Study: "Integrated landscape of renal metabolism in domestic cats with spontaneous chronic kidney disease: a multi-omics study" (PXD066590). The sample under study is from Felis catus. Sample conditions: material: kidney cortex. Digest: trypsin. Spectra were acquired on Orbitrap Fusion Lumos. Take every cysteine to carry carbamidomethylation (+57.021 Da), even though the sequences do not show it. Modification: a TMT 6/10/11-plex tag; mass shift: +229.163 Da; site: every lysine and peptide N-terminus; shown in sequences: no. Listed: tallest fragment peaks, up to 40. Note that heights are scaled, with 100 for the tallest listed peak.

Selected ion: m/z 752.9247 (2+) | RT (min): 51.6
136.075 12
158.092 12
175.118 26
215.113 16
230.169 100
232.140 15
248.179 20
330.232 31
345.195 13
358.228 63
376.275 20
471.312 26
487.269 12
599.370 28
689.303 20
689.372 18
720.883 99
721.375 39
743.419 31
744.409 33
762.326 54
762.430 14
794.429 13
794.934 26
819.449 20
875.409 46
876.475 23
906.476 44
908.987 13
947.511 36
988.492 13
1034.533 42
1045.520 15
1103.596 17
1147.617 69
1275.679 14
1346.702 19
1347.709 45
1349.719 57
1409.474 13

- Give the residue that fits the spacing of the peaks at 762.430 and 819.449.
  The spacing comes out at 57.019. That corresponds to glycine (G), residue mass 57.021.

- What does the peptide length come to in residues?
  Residues: 13.

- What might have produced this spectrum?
  1. QLQYGGAVGAVGR | 99%

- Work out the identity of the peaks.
  175.12: y1
232.14: y2
743.42: y9
906.48: y10
1034.53: y11
1147.62: y12
358.23: b1
471.31: b2
599.37: b3
762.43: b4
819.45: b5
876.48: b6
947.51: b7
1103.60: b9
158.09: y1-17
215.11: y2-17
330.23: a1
744.41: p-17(2+)
136.08: immonium Y
230.17: tag ion

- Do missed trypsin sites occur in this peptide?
  No, none.

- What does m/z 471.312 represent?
  What appears at m/z 471.312 is b2, namely the first 2 residues (QL), charge 1+.